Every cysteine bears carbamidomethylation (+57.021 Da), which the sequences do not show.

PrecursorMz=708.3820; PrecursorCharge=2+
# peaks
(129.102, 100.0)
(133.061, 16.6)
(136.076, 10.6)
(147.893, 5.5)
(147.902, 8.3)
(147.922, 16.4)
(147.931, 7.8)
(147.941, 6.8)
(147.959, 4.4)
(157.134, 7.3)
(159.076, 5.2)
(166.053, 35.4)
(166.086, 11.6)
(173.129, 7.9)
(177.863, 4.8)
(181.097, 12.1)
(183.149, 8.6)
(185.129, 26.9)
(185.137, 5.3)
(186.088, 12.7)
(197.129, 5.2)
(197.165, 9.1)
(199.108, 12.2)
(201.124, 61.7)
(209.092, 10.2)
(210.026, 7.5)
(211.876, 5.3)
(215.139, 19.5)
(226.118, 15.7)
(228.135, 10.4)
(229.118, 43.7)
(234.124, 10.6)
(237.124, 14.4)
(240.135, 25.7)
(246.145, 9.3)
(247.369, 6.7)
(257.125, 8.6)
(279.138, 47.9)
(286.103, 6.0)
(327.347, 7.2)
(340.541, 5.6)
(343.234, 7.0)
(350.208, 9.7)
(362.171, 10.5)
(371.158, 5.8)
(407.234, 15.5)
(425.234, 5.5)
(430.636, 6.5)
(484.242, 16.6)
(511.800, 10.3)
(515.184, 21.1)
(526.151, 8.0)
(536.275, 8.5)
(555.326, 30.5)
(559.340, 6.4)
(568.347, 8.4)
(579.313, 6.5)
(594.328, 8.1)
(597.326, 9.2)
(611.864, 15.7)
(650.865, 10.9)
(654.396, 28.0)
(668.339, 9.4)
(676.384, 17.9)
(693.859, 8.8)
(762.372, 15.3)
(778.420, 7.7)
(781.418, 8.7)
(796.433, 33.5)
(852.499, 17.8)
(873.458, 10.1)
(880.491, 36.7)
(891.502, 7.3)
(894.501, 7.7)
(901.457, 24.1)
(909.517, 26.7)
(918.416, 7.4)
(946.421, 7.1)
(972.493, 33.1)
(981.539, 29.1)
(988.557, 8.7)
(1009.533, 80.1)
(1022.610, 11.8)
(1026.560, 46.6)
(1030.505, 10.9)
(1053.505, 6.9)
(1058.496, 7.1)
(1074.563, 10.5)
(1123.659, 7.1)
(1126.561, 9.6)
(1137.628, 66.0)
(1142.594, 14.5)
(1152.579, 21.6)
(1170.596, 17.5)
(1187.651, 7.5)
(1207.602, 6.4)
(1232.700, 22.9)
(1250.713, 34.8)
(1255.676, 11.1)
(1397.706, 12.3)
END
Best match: DLIGRVPEEKLM[Oxidation]
Probability: 0.99
PTMs: oxidation on M12 | Elemental formula: C61H106N16O20S | Bond coverage: 9 of 11 | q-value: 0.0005 | Cleavage: one end was not made by the enzyme | Order not fixed by the main ion series: G4-R5, P7-E8
Interpreted peaks: y1 (166.053), y2 (279.138), y3 (407.234), y4 (536.275), y6 (762.372), y9 (1074.563), y10 (1187.651), y10^2 (594.328), y11^2 (650.865), b2 (229.118), b5 (555.326), b6 (654.396), b8 (880.491), b9 (1009.533), b10 (1137.628), b11 (1250.713), y2-64 (215.139), y3-64 (343.234), b11-18 (1232.700), a2 (201.124), a8 (852.499), a9 (981.539), precursor-64^2 (676.384), int PEEK (484.242), int PEEKL (597.326)

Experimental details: Species of origin: Caenorhabditis elegans. The study asks whether the disordered C-terminal domain of the synaptonemal complex protein SYP-4 carries phosphorylation sites that regulate meiotic crossovers in C. elegans. HA-tagged SYP-4 was immunoprecipitated from meiotic nuclei of synchronised young adults (three biological replicates; two trypsin-digested, one chymotrypsin-digested) and analysed for phosphosites. There are no treatment or genotype comparisons. Sample details: strain: syp-4::ha(ie29); gfp::cosa-1(meIs8); genotype: HA-tagged SYP-4, GFP-tagged COSA-1; material: meiotic nuclei from germline; time: young adult (48 hours after L1); medium: peptone-enriched nematode growth medium with E. coli OP50; treatment: bait: anti-HA antibody (SYP-4::HA); extract: anti-HA immunoprecipitation, in-gel digestion. Enzyme used for proteolysis: chymotrypsin.